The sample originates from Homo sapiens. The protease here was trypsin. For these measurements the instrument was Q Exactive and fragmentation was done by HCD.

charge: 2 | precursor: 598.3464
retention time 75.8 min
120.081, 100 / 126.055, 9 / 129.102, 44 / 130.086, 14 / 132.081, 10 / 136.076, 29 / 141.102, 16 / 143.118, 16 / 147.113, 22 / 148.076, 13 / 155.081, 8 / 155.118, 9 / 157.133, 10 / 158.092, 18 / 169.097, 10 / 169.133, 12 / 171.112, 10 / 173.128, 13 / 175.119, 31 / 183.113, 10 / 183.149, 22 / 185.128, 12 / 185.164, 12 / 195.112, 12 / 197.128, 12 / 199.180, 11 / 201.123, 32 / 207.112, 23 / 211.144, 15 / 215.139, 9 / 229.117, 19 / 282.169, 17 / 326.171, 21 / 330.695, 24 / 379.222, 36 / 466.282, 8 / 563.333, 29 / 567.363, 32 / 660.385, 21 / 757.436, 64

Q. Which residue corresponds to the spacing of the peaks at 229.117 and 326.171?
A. The distance between the peaks is 97.054, which fits the residue mass of proline (P), 97.053.

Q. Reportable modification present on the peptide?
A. Yes, this peptide carries deamidation on N1.

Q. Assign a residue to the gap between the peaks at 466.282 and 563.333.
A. The spacing of 97.051 matches proline (P), whose residue mass is 97.053.

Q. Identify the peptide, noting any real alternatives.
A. N[+0.9840]LPLPPPPPPR
Confidence: 0.98

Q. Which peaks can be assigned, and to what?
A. y1-NH3 at 158.09, y1 at 175.12, a2 at 201.12, b2 at 229.12, y5^2 at 282.17, b3 at 326.17, y6^2 at 330.70, y7^2 at 379.22, y4 at 466.28, y5 at 563.33, y6 at 660.39, y7 at 757.44

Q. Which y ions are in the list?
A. y1, y4, y5, y6 and y7.